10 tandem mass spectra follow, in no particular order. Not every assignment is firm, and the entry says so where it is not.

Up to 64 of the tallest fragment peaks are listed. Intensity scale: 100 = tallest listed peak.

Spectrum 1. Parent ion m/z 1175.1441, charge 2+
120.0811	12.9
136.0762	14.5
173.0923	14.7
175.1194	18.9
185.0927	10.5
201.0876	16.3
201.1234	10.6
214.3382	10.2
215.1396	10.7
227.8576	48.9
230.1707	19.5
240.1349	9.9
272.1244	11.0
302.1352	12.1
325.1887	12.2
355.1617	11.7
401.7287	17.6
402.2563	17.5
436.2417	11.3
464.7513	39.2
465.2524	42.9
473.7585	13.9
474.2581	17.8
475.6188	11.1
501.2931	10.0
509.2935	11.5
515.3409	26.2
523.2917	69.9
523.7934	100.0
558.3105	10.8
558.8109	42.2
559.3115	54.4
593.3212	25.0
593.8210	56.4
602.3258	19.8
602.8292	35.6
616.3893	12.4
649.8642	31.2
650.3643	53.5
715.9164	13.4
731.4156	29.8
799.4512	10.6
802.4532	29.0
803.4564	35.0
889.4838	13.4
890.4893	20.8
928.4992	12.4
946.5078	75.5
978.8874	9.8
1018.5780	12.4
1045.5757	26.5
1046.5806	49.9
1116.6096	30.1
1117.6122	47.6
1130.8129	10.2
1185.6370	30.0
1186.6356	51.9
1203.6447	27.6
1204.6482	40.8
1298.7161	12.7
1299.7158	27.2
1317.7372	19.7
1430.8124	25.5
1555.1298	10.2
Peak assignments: 402.2563: b2 +(tmt)-TA | 515.3409: b3 +I | 616.3893: b4 +T | 731.4156: b5 +D | 802.4532: b6 +A | 889.4838: b7 +S | 946.5078: b8 +G | 1045.5757: b9 +V | 1116.6096: b10 +A | 1203.6447: b11 +S | 928.4992: b8-H2O | 1185.6370: b11-H2O | 1298.7161: b12-H2O | 272.1244: int AEA | 302.1352: int TAE | 230.1707: tag ion | 1204.6482: b11+i
Top hit: (tmt)-TAITDASGVASLLTTAEAVVTE, probable, 90%
Formula: C98[13C]4H174N23[15N]O38; Calculated mass: 2348.2525 Da

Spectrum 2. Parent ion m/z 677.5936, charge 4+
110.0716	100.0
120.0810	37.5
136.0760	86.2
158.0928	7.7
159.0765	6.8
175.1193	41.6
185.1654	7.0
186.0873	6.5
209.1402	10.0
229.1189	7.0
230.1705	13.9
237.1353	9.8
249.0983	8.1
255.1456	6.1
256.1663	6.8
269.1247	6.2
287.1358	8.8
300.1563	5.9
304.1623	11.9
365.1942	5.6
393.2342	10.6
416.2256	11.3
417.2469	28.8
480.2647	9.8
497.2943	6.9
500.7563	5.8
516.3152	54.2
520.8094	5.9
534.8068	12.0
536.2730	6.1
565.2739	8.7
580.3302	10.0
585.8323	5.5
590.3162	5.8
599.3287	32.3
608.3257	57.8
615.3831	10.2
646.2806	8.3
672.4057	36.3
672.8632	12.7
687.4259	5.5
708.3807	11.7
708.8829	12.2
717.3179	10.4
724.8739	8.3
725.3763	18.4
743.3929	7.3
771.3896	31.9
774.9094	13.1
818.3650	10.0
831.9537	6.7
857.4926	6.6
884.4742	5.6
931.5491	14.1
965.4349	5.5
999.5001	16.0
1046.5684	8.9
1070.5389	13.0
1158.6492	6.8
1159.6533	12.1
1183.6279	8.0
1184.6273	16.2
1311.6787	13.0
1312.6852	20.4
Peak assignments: 175.1193: y1 +R | 416.2256: y4 +SGP | 646.2806: y6 +N(deam)D | 717.3179: y7 +A | 818.3650: y8 +T | 965.4349: y9 +F | 687.4259: b5 | 931.5491: b7 +PF | 534.8068: b8^2 +H | 599.3287: b9^2 +E | 672.8632: b10^2 +F | 708.3807: b11^2 +A | 158.0928: y1-NH3 | 255.1456: y2-NH3 | 300.1563: int AEV | 110.0716: imm. H | 120.0810: imm. F | 230.1705: tag ion | 708.8829: b11^2+i
Top hit: (tmt)-SLGISPFHEFAEVVFTAN(deam)DSGPR, probable, 95%
Formula: C120[13C]4H184N29[15N]O38; Calculated mass: 2706.3492 Da

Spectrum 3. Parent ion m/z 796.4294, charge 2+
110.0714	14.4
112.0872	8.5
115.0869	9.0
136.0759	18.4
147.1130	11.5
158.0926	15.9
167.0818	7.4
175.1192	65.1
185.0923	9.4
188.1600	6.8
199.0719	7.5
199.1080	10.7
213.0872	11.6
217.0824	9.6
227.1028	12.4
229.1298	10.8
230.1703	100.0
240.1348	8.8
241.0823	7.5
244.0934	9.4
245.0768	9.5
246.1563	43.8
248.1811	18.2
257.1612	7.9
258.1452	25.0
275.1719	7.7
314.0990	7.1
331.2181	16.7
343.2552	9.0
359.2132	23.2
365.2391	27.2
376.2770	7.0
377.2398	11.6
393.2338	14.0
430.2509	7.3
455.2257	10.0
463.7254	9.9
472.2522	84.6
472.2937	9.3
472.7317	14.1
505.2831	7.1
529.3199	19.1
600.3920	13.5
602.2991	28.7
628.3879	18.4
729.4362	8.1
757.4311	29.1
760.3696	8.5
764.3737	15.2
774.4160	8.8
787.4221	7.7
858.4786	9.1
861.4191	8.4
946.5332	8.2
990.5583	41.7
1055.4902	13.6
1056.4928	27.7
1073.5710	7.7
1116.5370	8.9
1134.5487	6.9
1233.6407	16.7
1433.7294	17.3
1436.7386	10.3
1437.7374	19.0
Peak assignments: 175.1192: y1 +R | 246.1563: y2 +A | 990.5583: y10 | 1233.6407: y13 +AGD | 359.2132: b1 +(tmt)-E | 430.2509: b2 +A | 602.2991: b4 +GD | 760.3696: b6 +GT | 861.4191: b7 +T | 1134.5487: b10 +TAT | 158.0926: y1-NH3 | 229.1298: y2-NH3 | 1116.5370: b10-H2O | 331.2181: a1 | 787.4221: p-H2O^2 | 244.0934: int AGD | 112.0872: imm. R-NH3 | 230.1703: tag ion
Top hit: (tmt)-EAGDGTTTATVLAR, confident, 99%
Formula: C63[13C]4H115N18[15N]O25; Calculated mass: 1590.8416 Da

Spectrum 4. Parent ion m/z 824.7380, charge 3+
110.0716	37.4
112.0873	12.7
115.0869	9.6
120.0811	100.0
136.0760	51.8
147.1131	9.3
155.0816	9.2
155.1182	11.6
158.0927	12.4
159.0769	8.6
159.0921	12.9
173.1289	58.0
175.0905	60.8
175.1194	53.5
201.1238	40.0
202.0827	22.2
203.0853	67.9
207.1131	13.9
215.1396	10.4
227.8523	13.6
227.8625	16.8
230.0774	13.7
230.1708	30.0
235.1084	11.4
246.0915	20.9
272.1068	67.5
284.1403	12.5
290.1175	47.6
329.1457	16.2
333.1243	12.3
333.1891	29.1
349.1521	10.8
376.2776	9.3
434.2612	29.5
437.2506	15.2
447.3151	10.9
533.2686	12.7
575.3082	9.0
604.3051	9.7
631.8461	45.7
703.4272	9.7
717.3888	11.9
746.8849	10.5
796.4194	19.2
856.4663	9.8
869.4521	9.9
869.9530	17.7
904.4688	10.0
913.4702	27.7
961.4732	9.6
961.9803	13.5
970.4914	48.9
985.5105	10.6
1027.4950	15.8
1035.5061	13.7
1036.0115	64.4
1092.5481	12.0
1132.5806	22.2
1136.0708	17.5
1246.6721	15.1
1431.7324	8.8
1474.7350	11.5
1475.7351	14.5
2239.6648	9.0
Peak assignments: 175.1194: y1 +R | 333.1891: y3 +AS | 533.2686: y5 +AE | 604.3051: y6 +A | 717.3888: y7 +I | 437.2506: y8^2 +R | 575.3082: y10^2 +FE | 631.8461: y11^2 +I | 869.4521: y15^2 | 1035.5061: y18^2 +MNS | 203.0853: b2 +AM | 290.1175: b3 +S | 158.0927: y1-NH3 | 856.4663: y8-NH3 | 985.5105: y9-NH3 | 1132.5806: y10-NH3 | 1474.7350: y13-NH3 | 272.1068: b3-H2O | 961.4732: b17-H2O^2 | 175.0905: a2 | 159.0769: int AS | 173.1289: int SI-CO | 201.1238: int SI | 202.0827: int NS | 207.1131: int SF-CO | 230.0774: int ND | 235.1084: int SF | 246.0915: int MN | 329.1457: int VND | 333.1243: int MNS | 349.1521: int NSF | 112.0873: imm. R-NH3 | 120.0811: imm. F | 869.9530: y15^2+i | 961.9803: b17-H2O^2+i | 1475.7351: y13-NH3+i
Top hit: AMSIMNSFVNDIFERIAAEASR, confident, 99%
Formula: C106H170N30O34S2; Calculated mass: 2471.1937 Da

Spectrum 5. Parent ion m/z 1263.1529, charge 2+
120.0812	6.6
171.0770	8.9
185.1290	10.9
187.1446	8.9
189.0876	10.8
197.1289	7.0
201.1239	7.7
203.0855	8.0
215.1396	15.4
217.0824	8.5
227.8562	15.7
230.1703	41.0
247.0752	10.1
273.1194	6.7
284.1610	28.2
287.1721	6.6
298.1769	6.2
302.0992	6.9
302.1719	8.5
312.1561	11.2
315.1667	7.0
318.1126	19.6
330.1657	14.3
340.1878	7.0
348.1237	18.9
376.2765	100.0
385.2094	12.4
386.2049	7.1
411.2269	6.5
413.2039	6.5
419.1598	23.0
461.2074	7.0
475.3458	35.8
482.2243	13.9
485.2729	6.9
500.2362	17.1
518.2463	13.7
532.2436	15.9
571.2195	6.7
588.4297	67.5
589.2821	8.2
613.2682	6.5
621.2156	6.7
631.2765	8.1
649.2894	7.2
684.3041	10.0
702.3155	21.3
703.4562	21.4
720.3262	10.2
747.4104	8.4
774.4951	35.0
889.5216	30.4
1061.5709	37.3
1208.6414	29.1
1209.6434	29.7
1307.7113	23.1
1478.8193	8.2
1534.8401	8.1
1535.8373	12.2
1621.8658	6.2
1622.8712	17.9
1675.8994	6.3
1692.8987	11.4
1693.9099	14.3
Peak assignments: 376.2765: y1 +K(tmt) | 475.3458: y2 +V | 588.4297: y3 +L | 703.4562: y4 +D | 774.4951: y5 +A | 889.5216: y6 +D | 1061.5709: y8 +GD | 1208.6414: y9 +F | 1307.7113: y10 +V | 1534.8401: y13 +GGI | 1621.8658: y14 +S | 1692.8987: y15 +A | 189.0876: b2 +ST | 302.1719: b3 +L | 518.2463: b5 +TD | 649.2894: b6 +M | 720.3262: b7 +A | 171.0770: b2-H2O | 284.1610: b3-H2O | 385.2094: b4-H2O | 500.2362: b5-H2O | 631.2765: b6-H2O | 702.3155: b7-H2O | 185.1290: int AI | 187.1446: int TL-CO | 197.1289: int TL-H2O | 203.0855: int MA | 215.1396: int TL | 217.0824: int TD | 247.0752: int DM | 273.1194: int ASGG | 302.0992: int DDA | 312.1561: int LTD-H2O | 315.1667: int SGGI | 318.1126: int DMA | 330.1657: int LTD | 348.1237: int TDM | 419.1598: int TDMA | 461.2074: int LTDM | 120.0812: imm. F | 230.1703: tag ion | 1209.6434: y9+i | 1535.8373: y13+i | 1693.9099: y15+i
Top hit: STLTDMAIASGGIVFGDDADLVK(tmt), confident, 99%
Formula: C107[13C]4H182N25[15N]O38S; Calculated mass: 2524.2934 Da

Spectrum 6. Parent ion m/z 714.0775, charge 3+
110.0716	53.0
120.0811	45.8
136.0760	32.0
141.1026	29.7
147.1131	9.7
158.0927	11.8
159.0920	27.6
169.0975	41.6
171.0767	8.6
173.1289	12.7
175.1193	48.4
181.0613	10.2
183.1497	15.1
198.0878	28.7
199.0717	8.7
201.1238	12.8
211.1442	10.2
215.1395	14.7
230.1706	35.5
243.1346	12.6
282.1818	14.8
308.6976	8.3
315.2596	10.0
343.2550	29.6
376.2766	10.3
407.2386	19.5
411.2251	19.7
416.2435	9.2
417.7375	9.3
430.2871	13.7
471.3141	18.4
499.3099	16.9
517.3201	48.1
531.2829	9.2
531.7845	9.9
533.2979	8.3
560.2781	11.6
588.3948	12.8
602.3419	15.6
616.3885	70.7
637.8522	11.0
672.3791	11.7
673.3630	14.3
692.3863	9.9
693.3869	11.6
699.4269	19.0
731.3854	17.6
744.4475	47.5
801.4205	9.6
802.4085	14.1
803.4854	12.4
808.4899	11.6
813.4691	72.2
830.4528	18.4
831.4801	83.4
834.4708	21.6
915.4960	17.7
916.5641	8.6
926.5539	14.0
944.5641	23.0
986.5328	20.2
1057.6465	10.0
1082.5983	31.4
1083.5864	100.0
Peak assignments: 175.1193: y1 +R | 560.2781: y5 | 673.3630: y6 +L | 802.4085: y7 +E | 915.4960: y8 +L | 986.5328: y9 +A | 1083.5864: y10 +P | 343.2550: b1 +(tmt)-I | 430.2871: b2 +S | 517.3201: b3 +S | 616.3885: b4 +V | 744.4475: b5 +Q | 831.4801: b6 +S | 944.5641: b7 +I | 1057.6465: b8 +I | 158.0927: y1-NH3 | 499.3099: b3-H2O | 813.4691: b6-H2O | 926.5539: b7-H2O | 315.2596: a1 | 588.3948: a4 | 803.4854: a6 | 916.5641: a7 | 141.1026: int PA-CO | 169.0975: int PA | 173.1289: int SI-CO | 183.1497: int IP-CO | 201.1238: int SI | 211.1442: int IP | 215.1395: int LE-CO | 243.1346: int LE | 282.1818: int IPA | 411.2251: int PALE | 230.1706: tag ion
Top hit: (tmt)-ISSVQSIIPALELANAQ(deam)R, likely, 80%; alternatively (tmt)-ISSVQSIIPALELAN(deam)AQR, unlikely, 20%
Localization is not certain.

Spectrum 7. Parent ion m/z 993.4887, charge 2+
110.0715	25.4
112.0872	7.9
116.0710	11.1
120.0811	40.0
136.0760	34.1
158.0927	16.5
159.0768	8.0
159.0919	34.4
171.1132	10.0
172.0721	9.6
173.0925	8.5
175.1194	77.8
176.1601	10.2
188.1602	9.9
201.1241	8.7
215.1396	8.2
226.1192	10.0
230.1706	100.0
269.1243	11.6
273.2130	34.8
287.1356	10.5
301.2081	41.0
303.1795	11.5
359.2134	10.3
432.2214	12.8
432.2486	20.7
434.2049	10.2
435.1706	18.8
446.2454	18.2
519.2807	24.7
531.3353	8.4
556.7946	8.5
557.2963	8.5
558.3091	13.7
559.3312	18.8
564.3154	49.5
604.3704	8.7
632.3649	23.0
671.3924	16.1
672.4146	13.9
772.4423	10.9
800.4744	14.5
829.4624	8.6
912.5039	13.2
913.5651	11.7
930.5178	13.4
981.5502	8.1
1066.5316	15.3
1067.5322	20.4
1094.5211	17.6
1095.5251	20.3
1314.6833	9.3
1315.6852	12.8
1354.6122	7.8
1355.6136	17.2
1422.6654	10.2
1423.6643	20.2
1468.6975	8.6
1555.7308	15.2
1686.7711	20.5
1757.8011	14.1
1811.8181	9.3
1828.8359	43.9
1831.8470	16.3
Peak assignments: 175.1194: y1 +R | 564.3154: y4 +IFE | 1354.6122: y11 | 301.2081: b1 +(tmt)-A | 432.2486: b2 +M | 519.2807: b3 +S | 632.3649: b4 +I | 1094.5211: b8 | 1422.6654: b11 +VND | 158.0927: y1-NH3 | 287.1356: y2-NH3 | 434.2049: y3-NH3 | 273.2130: a1 | 604.3704: a4 | 1066.5316: a8 | 112.0872: imm. R-NH3 | 120.0811: imm. F | 230.1706: tag ion | 1067.5322: a8+i | 1095.5251: b8+i
Top hit: (tmt)-AMSIMN(-nh3)SFVNDIFER, possible, 60%; alternatively (tmt)-AMSIMNSFVN(-nh3)DIFER, unlikely, 5%
Localization is not certain.

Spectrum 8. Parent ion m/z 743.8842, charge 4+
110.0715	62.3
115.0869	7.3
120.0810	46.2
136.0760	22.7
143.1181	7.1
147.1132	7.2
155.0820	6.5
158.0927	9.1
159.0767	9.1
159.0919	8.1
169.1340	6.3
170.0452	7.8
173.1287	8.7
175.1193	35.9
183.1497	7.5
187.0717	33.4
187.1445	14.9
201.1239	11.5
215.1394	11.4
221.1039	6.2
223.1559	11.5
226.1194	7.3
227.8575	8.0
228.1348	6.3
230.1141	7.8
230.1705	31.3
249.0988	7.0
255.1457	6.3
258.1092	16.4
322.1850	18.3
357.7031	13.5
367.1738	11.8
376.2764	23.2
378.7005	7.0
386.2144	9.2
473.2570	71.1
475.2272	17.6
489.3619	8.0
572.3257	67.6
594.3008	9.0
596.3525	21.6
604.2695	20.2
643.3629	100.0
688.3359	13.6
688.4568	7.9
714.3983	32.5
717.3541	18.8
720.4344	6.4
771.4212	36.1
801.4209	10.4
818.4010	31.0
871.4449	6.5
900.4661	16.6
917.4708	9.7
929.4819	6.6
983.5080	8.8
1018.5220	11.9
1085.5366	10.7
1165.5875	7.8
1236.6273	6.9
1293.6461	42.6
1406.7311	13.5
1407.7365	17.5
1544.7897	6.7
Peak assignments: 175.1193: y1 +R | 475.2272: y4 +NGE | 604.2695: y5 +E | 717.3541: y6 +L | 818.4010: y7 +T | 917.4708: y8 +V | 1018.5220: y9 +T | 1165.5875: y10 +F | 1236.6273: y11 +A | 1293.6461: y12 +G | 1406.7311: y13 +I | 473.2570: b3 +(tmt)-GAD | 572.3257: b4 +V | 643.3629: b5 +A | 714.3983: b6 +A | 771.4212: b7 +G | 900.4661: b8 +E | 1085.5366: b11 +AGG | 158.0927: y1-NH3 | 159.0767: int AD-CO | 173.1287: int TV-CO | 187.0717: int AD | 187.1445: int IT-CO | 201.1239: int TV | 215.1394: int IT | 228.1348: int GGI | 230.1141: int TQ | 258.1092: int AGE | 367.1738: int TQH | 110.0715: imm. H | 120.0810: imm. F | 230.1705: tag ion | 1407.7365: y13+i
Top hit: (tmt)-GADVAAGEAGGITQHIGAFTVTLENGER isolated at M+2, confident, 99%
Formula: C124[13C]4H205N36[15N]O44; Calculated mass: 2969.5046 Da

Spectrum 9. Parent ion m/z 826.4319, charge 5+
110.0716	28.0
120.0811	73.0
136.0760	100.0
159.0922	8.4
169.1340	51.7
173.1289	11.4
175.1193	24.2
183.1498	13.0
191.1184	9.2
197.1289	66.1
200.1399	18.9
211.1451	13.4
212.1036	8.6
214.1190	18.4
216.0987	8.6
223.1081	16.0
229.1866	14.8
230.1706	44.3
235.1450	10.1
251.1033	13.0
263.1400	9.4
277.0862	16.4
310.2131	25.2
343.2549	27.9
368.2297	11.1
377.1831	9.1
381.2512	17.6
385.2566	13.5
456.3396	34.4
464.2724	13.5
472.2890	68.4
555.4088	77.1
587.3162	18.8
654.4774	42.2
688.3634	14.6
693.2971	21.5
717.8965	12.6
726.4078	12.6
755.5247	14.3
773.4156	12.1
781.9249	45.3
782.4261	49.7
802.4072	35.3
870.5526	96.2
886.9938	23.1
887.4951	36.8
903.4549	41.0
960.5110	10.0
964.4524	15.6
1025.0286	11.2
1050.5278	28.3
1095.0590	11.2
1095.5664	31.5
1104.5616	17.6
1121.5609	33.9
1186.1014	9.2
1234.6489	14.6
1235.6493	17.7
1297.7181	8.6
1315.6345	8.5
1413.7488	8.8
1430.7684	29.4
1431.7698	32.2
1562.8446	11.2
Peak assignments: 175.1193: y1 +R | 385.2566: y3 +PL | 472.2890: y4 +S | 587.3162: y5 +D | 688.3634: y6 +T | 802.4072: y7 +N | 903.4549: y8 +T | 1050.5278: y9 +F | 1121.5609: y10 +A | 1234.6489: y11 +I | 1430.7684: y13 +PV | 1104.5616: y20^2 | 343.2549: b1 +(tmt)-L | 456.3396: b2 +L | 555.4088: b3 +V | 654.4774: b4 +V | 755.5247: b5 +T | 870.5526: b6 +D | 1297.7181: b10 | 717.8965: b11^2 +H | 1562.8446: b12 +Q | 781.9249: b12^2 | 886.9938: b14^2 +PI | 960.5110: b15^2 +M(ox) | 1025.0286: b16^2 +E | 368.2297: y3-NH3 | 1413.7488: y13-NH3 | 773.4156: b12-NH3^2 | 1095.0590: b18-H2O^2 | 169.1340: int PV-CO | 183.1498: int PI-CO | 197.1289: int PV | 211.1451: int PI | 212.1036: int PN | 216.0987: int NT | 223.1081: int SY-CO | 235.1450: int YV-CO | 251.1033: int SY | 263.1400: int YV | 277.0862: int M(ox)E | 310.2131: int IPV | 381.2512: int PVIA | 693.2971: int PNTDHQ | 110.0716: imm. H | 120.0811: imm. F | 136.0760: imm. Y | 230.1706: tag ion | 782.4261: b12^2+i | 887.4951: b14^2+i | 1095.5664: b18-H2O^2+i | 1235.6493: y11+i | 1431.7698: y13+i
Top hit: (tmt)-LLVVTDPNTDHQPIM(ox)EASYVN(deam)IPVIAFTNTDSPLR isolated at M+1, probable, 85%; alternatively (tmt)-LLVVTDPNTDHQPIM(ox)EASYVNIPVIAFTNTDSPLR isolated at M+2, unlikely, 5%
Either deamidation, or the instrument picked a heavier isotope.
Formula: C181[13C]4H293N44[15N]O59S; Calculated mass: 4126.1136 Da

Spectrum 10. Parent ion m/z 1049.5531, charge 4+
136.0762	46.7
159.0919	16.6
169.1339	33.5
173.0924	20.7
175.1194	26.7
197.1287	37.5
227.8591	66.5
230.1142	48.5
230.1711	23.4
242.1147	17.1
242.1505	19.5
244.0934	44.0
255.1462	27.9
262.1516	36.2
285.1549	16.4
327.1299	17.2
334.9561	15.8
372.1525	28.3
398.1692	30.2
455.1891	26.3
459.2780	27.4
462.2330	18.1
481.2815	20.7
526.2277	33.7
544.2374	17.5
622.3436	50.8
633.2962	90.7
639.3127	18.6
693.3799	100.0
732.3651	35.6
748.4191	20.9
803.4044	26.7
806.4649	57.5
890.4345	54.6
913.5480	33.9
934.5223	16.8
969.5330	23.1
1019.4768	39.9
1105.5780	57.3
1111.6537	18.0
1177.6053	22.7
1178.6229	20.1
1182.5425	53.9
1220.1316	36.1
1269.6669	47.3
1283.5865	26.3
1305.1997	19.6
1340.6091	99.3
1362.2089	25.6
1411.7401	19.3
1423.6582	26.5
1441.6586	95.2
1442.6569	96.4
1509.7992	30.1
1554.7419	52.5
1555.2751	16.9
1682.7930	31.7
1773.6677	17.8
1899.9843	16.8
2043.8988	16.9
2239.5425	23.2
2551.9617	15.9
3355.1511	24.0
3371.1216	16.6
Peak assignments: 175.1194: y1 +R | 913.5480: y9 | 1105.5780: y20^2 | 1362.2089: y25^2 | 1411.7401: y26^2 +V | 1509.7992: y28^2 +PV | 459.2780: b3 +(tmt)-ASA | 622.3436: b4 +Y | 693.3799: b5 +A | 806.4649: b6 +L | 934.5223: b7 +Q | 1177.6053: b9 +DQ | 255.1462: y2-NH3 | 242.1505: int AVA | 372.1525: int QDQ | 136.0762: imm. Y | 230.1711: tag ion
Top hit: (tmt)-ASAYALQDQPVVN(deam)AVIDGTDIVYRDYVDISVAVATPR, unlikely, 25%; alternatively (tmt)-ASAYALQDQPVVNAVIDGTDIVYRDYVDISVAVATPR isolated at M+1, unlikely, 5%

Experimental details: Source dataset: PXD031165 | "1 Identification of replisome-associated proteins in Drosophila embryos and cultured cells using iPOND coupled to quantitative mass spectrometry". The sample was prepared from Drosophila melanogaster. iPOND (isolation of proteins on nascent DNA) coupled to TMT quantitative proteomics was used to identify replication fork-associated proteins in post-MZT Drosophila embryos and cultured S2 cells. EdU pulse-labelled samples were compared with thymidine chase controls across biological replicates multiplexed in one TMT experiment per system. Sample conditions: extract: iPOND streptavidin pull-down of EdU-labelled nascent chromatin; multiplexed conditions: EdU pulse and thymidine chase replicates. The peptides result from digestion with trypsin. MS/MS fragmentation: HCD.